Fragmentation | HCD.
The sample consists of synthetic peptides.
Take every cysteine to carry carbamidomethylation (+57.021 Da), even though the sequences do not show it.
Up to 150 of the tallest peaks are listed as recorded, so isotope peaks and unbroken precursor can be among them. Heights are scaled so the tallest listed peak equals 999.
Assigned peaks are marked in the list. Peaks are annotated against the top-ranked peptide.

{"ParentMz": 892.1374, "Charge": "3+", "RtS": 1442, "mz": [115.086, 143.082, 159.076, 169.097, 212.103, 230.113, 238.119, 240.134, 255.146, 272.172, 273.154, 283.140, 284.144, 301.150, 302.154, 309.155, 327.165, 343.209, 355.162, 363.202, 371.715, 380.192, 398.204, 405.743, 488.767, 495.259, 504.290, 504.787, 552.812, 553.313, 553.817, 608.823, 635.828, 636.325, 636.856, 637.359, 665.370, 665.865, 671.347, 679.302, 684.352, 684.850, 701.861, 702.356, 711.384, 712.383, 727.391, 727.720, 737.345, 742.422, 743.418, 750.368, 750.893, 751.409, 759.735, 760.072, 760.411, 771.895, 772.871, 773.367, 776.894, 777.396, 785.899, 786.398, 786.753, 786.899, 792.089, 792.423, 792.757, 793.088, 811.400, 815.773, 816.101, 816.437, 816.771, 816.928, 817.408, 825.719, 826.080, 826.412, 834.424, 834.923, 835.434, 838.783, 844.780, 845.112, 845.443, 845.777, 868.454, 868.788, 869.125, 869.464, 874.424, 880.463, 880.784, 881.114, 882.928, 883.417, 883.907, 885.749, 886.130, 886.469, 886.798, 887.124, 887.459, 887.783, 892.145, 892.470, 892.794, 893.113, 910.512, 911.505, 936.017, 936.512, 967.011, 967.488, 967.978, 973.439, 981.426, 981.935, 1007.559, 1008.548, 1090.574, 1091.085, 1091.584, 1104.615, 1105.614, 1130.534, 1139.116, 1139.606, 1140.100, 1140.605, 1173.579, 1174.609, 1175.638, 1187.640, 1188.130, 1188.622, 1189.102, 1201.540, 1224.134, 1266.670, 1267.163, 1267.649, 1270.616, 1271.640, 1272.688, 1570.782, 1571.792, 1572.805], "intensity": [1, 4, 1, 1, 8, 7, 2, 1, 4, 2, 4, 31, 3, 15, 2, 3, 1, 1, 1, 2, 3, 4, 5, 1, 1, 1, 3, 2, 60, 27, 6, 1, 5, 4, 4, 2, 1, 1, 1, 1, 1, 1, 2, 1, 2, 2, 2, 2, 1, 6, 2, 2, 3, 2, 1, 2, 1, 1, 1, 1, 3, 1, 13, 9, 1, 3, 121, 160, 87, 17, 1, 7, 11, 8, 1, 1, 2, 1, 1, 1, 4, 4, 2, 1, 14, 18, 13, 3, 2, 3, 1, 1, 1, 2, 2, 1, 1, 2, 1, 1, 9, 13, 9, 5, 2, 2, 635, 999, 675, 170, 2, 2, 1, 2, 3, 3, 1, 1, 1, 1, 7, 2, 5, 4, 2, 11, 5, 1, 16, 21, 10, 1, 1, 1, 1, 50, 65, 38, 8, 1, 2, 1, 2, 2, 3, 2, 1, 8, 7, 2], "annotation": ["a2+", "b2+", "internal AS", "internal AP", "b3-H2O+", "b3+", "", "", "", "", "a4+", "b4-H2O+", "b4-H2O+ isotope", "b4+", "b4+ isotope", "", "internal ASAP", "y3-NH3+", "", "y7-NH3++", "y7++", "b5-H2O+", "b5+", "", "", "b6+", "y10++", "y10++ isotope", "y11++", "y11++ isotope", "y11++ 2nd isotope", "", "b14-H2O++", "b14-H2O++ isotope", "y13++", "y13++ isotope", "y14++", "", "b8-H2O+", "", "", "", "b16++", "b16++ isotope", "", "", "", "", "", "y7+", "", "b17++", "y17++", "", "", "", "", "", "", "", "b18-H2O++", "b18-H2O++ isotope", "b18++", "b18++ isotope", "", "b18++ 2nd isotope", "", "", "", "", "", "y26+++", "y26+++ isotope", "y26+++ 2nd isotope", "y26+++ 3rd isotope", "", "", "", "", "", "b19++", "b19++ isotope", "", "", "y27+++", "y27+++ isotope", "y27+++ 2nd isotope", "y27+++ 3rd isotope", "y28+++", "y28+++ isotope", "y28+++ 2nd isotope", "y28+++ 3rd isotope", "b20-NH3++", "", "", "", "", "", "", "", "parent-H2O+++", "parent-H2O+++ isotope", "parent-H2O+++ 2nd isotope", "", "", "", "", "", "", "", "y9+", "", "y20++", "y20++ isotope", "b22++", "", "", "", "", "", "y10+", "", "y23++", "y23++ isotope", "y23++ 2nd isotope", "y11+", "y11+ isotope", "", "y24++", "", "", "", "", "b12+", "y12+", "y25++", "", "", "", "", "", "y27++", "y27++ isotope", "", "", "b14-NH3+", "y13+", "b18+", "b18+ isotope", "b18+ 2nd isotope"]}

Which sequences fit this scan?
AASAPPPPDKLEGGGGPAPPPAPPSTGRK
Estimated probability: 99%
Alternative assignments: none close